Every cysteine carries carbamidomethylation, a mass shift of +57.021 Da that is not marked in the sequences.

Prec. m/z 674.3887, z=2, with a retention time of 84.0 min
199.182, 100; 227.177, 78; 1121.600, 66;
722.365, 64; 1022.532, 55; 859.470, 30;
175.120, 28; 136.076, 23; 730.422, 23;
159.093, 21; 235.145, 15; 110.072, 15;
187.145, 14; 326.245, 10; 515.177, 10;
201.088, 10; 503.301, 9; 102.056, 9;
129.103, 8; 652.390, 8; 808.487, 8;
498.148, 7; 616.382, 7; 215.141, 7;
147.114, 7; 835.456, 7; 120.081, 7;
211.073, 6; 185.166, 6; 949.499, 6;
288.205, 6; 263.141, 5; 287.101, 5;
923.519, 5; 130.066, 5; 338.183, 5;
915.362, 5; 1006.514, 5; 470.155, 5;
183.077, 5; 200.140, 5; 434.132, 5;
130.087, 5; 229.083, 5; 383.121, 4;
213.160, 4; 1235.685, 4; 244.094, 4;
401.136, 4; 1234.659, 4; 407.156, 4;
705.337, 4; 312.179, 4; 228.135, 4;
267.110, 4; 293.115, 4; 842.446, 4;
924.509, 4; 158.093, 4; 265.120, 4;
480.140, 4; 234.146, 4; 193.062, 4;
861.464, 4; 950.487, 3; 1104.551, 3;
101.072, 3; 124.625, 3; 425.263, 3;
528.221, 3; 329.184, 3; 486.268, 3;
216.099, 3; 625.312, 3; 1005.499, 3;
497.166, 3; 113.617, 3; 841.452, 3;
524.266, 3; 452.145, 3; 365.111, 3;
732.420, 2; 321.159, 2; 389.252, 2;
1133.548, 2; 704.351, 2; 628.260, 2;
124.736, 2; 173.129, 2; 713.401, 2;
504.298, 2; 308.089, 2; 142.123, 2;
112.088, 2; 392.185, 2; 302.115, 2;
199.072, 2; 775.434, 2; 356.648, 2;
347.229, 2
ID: IIVYENLNTIR - almost certain
PTMs: none | Chemical formula: C61H102N16O18 | Calculated mass: 1346.7558 Da | Error: +5.2 ppm | Bond coverage: 9 of 10 | Protein: Translation termination factor eRF1 (ERF1, Q59ZH8) | Position in protein: 318-328 | Species: Candida albicans | Observed mass: 1346.763 Da | Order not shown by the fragments: none
Fragment matches:
175.120 y1
288.205 y2
389.252 y3
503.301 y4
616.382 y5
730.422 y6
859.470 y7
1022.532 y8
1121.600 y9
227.177 b2
326.245 b3
158.093 y1-17
486.268 y4-17
713.401 y6-17
841.452 y7-18
842.446 y7-17
1005.499 y8-17
199.182 a2
185.166 int IV-28
200.140 int NL-28
213.160 int IV
216.099 int NT
228.135 int NL
235.145 int VY-28
244.094 int EN
263.141 int VY
265.120 int YE-28
293.115 int YE
392.185 int VYE
407.156 int YEN
102.056 immonium E
112.088 immonium R-17
136.076 immonium Y
Another precursor seems to contribute: ITNEDWEIISK, charge 2, m/z 674.35; its peaks: y1 147.114, b2 215.141, y2 234.146, b3 329.184, y3 347.229, y6 775.434, y9 1133.548

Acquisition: The biological material was derived from Candida albicans. Digestion was done with trypsin. Measured on LTQ Orbitrap Elite (HCD).